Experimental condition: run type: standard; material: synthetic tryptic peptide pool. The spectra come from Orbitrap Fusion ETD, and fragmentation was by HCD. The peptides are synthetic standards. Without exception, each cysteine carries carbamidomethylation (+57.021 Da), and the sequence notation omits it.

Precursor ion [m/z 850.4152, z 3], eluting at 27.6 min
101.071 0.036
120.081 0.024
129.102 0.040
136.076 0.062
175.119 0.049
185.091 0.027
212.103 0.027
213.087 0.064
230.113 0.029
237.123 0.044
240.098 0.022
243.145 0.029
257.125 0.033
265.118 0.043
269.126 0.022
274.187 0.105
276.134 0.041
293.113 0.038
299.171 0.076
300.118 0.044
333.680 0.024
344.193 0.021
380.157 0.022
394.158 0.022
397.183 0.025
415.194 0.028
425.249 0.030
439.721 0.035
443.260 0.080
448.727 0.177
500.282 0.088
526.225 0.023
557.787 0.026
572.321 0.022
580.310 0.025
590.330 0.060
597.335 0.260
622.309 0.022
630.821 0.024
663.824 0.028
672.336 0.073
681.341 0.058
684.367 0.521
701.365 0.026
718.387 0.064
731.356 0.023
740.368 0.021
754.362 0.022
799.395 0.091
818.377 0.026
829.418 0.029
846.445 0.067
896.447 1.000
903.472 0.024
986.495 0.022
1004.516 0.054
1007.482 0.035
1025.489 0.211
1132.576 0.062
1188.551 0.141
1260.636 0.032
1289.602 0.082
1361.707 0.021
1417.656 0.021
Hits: {"KNTVFQQGTQQTYEPDSPPEVR": "99%"}
Mods: none; Elemental formula: C110H169N31O39; Share of listed intensity explained: 94%; Backbone bonds with an ion: 19 of 21; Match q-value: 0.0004; Neutral mass: 2548.224 Da; Order taken from the database: K1-N2, P19-E20
Fragment assignments: 101.071 = imm(Q) | 120.081 = imm(F) | 136.076 = imm(Y) | 175.119 = y1 | 185.091 = SP internal | 212.103 = TQ-H2O internal | 213.087 = PD internal | 230.113 = TQ internal | 237.123 = TY-CO internal | 243.145 = b2 | 257.125 = QQ internal | 265.118 = TY internal | 274.187 = y2 | 276.134 = FQ internal | 293.113 = YE internal | 299.171 = y5++ | 300.118 = PDS internal | 333.680 = y6-H2O++ | 344.193 = b3 | 394.158 = TYE internal | 415.194 = QQGT internal | 425.249 = b4-H2O | 439.721 = y8-H2O++ | 443.260 = b4 | 448.727 = y8++ | 500.282 = y4 | 557.787 = b10-H2O++ | 572.321 = b5-H2O | 580.310 = y5-NH3 | 590.330 = b5 | 597.335 = y5 | 622.309 = b11-NH3++ | 630.821 = b11++ | 672.336 = b12-H2O++ | 681.341 = b12++ | 684.367 = y6 | 701.365 = b6-NH3 | 718.387 = b6 | 754.362 = b13-NH3++ | 799.395 = y7 | 829.418 = b7-NH3 | 846.445 = b7 | 896.447 = y8 | 903.472 = b8 | 1004.516 = b9 | 1007.482 = y9-H2O | 1025.489 = y9 | 1132.576 = b10 | 1188.551 = y10 | 1260.636 = b11 | 1289.602 = y11 | 1417.656 = y12